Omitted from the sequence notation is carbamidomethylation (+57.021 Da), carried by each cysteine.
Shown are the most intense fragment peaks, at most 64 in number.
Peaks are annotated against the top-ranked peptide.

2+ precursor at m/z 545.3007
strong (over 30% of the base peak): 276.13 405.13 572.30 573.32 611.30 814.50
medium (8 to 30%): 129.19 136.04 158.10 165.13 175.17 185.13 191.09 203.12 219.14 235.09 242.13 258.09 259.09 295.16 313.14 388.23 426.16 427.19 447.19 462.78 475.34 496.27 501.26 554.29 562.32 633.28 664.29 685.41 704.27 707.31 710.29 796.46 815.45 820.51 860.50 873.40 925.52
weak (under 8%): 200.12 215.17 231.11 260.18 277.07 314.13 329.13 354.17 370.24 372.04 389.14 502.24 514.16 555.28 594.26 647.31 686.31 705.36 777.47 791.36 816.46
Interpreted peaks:
260.18 → y2
388.23 → y3
475.34 → y4
572.30 → y5
685.41 → y6
814.50 → y7
276.13 → b2
405.13 → b3
242.13 → y2-H2O
370.24 → y3-H2O
554.29 → y5-H2O
796.46 → y7-H2O
258.09 → b2-H2O
259.09 → b2-NH3
501.26 → b4-NH3
925.52 → y8-NH3 or b8-H2O
573.32 → y5 iso1
686.31 → y6 iso1
Best hit: FQEIPSQLK
Estimated confidence: 99%
Modified residues: none
Calculated mass: 1088.5866 Da
Backbone bonds with an ion: 6 of 8
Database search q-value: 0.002
Protein match: ABC transporter related (Tery_3103, Q10ZT8)
Protein positions: 72-80
Protein's organism: Trichodesmium erythraeum
Observed mass: 1088.587 Da

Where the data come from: Species: Trichodesmium erythraeum IMS101. Conditions of this sample: strain: IMS101. The sample was digested using trypsin. The instrument used was Orbitrap Fusion. Fragment m/z values are accurate only to about 0.5.